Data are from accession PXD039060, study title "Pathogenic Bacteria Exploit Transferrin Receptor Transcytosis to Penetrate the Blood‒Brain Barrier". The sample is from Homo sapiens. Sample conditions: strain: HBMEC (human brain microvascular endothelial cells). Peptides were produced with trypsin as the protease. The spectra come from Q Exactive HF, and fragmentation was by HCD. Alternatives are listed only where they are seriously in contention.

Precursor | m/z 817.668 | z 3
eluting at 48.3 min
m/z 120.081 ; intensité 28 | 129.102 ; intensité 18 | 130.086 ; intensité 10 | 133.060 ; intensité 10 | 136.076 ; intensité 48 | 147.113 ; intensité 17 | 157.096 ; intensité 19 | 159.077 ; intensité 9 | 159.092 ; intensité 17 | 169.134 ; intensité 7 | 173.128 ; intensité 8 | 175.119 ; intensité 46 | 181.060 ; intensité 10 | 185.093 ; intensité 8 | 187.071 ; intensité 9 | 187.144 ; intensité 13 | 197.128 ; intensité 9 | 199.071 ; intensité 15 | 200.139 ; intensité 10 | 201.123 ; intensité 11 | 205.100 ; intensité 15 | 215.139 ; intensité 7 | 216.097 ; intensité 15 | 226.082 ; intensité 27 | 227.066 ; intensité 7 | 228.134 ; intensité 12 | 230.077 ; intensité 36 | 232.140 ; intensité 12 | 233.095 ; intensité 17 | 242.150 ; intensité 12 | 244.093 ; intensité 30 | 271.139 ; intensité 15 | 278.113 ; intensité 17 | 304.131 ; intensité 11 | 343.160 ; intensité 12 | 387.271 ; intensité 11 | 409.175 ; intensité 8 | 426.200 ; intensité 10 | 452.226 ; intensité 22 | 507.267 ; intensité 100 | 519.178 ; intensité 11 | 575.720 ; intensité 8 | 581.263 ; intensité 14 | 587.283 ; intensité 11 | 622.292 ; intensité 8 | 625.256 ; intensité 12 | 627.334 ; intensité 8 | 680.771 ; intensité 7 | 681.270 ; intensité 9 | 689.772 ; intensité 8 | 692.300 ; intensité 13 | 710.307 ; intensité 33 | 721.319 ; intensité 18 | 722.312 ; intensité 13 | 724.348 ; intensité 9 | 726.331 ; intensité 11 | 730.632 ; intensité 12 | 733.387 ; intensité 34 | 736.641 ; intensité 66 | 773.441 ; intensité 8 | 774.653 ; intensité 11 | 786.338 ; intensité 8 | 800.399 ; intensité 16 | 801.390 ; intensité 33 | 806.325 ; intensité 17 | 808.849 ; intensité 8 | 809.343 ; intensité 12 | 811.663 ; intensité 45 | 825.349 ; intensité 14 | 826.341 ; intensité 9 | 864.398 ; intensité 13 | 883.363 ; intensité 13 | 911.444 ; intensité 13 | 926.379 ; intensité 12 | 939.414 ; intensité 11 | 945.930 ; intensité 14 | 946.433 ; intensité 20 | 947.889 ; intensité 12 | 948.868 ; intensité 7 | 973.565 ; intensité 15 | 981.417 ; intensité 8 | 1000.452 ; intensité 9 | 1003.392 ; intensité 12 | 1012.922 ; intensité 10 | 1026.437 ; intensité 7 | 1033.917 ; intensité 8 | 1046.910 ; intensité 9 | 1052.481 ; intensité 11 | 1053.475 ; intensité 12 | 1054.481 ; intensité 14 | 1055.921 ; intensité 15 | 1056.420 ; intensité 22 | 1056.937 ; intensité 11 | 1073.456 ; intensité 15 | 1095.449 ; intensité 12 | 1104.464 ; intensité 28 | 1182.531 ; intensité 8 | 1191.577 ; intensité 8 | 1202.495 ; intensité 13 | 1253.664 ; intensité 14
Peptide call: ENPSEEAQNLVEFTDEEGYGR plus a calcium ion in place of two protons (+37.947 Da), site not determined 90%
Organism: Homo sapiens
Peak assignments:
  120.081 immonium F
  136.076 immonium Y
  175.119 y1+
  216.097 a2+
  226.082 b2-H2O+
  227.066 b2-NH3+
  232.140 y2+
  244.093 b2+
  278.113 internal GYG
  452.226 y4+
  581.263 y5+
  692.300 y6-H2O+
  710.307 y6+
  736.641 y19+++
  774.653 y20+++
  811.663 parent-H2O+++
  825.349 y7+
  864.398 y15++
  926.379 y8+
  947.889 y16++
  1003.392 y17-H2O++
  1046.910 y18-H2O++
  1055.921 y18++
  1056.420 y9-NH3+
  1073.456 y9+
  1095.449 y19-H2O++
  1104.464 y19++
  1202.495 y10+